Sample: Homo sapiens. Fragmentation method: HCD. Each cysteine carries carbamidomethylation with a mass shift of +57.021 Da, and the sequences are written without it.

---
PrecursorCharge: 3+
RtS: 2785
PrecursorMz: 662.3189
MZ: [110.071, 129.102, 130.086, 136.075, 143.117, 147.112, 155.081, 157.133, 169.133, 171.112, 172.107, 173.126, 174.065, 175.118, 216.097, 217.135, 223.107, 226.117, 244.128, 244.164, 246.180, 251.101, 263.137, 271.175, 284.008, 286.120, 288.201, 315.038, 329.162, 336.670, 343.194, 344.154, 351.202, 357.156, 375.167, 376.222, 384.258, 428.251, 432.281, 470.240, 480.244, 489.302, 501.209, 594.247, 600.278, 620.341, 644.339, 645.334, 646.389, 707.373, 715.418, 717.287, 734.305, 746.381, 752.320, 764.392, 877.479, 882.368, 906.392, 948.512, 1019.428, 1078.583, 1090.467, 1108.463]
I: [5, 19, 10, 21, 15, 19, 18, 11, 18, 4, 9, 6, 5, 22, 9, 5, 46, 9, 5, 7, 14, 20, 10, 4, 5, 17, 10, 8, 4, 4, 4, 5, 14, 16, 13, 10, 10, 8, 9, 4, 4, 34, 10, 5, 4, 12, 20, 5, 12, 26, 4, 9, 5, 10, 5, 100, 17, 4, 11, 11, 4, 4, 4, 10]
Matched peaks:
m/z 129.102: y1-H2O
m/z 130.086: y1-NH3
m/z 136.075: Imm-Y
m/z 143.117: int LG-CO
m/z 147.112: y1
m/z 155.081: int PG
m/z 171.112: int LG
m/z 173.126: y3(2+)
m/z 216.097: int SQ
m/z 223.107: a2
m/z 226.117: int GSV-H2O
m/z 244.128: int GSV
m/z 246.180: y2
m/z 251.101: b2
m/z 286.120: int PGM
m/z 343.194: int GSVV
m/z 344.154: int SQQ
m/z 357.156: int PGMA
m/z 375.167: int MGSV
m/z 432.281: y4
m/z 470.240: int PGMAL
m/z 489.302: y5
m/z 594.247: b5
m/z 620.341: y6
m/z 707.373: y7
m/z 734.305: b7-H2O
m/z 746.381: y8-H2O
m/z 752.320: b7
m/z 764.392: y8
m/z 877.479: y9
m/z 906.392: b9
m/z 948.512: y10
m/z 1019.428: b10-H2O
m/z 1090.467: b11-H2O
m/z 1108.463: b11
Suggested sequence: SYSQQGTPGMALGSMGSVVK
Confidence in the match: near certain
Alternatives: none
Modified residues: none | Elemental formula: C83H137N23O29S2 | Monoisotopic mass: 1983.9394 Da | Precursor error: -2.3 ppm | Matched intensity: 69% | Bonds covered: 14 of 19 | From protein: Transcription factor SOX-2 (SOX2, P48431) | Protein positions: 226-245 | Precursor neutral mass: 1983.935 Da | Stretches of unproven order: S1-Y2, S3-Q5, G6-T7, P8-G9